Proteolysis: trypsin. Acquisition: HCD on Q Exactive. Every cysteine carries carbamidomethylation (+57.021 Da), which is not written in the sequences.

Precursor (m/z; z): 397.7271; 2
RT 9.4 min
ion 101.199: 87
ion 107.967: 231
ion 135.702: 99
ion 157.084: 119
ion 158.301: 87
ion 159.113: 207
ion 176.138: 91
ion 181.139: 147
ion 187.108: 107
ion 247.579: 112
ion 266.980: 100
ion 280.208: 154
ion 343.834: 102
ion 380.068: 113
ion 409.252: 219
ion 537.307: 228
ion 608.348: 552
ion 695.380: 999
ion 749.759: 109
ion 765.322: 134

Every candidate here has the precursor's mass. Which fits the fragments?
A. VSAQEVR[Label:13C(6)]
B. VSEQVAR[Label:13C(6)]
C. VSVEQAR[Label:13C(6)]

Option A, VSAQEVR[Label:13C(6)]. Count of matched b and y ions: 7 for A, 4 for B and 4 for C.

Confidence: near certain
Fragment matches: 181.139 y1; 280.208 y2; 409.252 y3; 537.307 y4; 608.348 y5; 695.380 y6; 187.108 b2; 159.113 a2